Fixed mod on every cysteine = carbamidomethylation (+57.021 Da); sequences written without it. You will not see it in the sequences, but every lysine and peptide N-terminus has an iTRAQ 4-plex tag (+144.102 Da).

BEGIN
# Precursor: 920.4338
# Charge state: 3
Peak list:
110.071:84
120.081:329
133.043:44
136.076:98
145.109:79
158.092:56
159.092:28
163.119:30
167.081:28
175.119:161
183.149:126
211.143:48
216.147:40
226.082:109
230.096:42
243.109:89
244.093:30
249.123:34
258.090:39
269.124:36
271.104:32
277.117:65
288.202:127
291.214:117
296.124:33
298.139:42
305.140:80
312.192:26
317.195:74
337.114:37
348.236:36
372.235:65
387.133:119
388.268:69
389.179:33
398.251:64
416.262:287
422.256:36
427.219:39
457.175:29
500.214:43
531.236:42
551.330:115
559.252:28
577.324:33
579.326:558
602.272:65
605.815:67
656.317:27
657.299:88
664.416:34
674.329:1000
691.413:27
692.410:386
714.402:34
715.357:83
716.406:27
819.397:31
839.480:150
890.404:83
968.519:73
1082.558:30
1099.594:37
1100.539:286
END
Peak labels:
- y1, 175.119
- y2, 288.202
- y5, 674.329
- y7, 890.404
- y9, 1100.539
- b1, 216.147
- b2, 317.195
- b3, 416.262
- b4, 579.326
- b5, 692.410
- b6, 839.480
- b7, 968.519
- b8, 1082.558
- y1-NH3, 158.092
- y5-H2O, 656.317
- y5-NH3, 657.299
- b3-H2O, 398.251
- a3, 388.268
- a4, 551.330
- a5, 664.416
- internal PI-CO, 183.149
- internal PI, 211.143
- internal EN-H2O, 226.082
- internal PC-CO, 230.096
- internal NQ, 243.109
- internal EN, 244.093
- internal FE-CO, 249.123
- internal PC, 258.090
- internal FE, 277.117
- internal PIT, 312.192
- internal PCE, 387.133
- internal PITD, 427.219
- internal PCEL, 500.214
- F immonium, 120.081
- C(cam) immonium, 133.043
- Y immonium, 136.076
- intact tag, 145.109
Best hit: ATVYIFENQACSMPITDPCELR
Est. probability: 99%
Monoisotopic mass: 2758.2886 Da
Precursor error: -3.3 ppm
Matched intensity: 81%
Backbone bonds with an ion: 13 of 21
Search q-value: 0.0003
Measured neutral mass: 2758.280 Da
Stretches of unproven order: Q9-M13, P14-I15, T16-D17, P18-E20

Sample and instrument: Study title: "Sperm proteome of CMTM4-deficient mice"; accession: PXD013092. Sample source (organism): Mus musculus. Sample details: material: sperm; itraq mix: Cmtm4 knockout and wild type. Proteolysis: trypsin. The instrument was Q Exactive.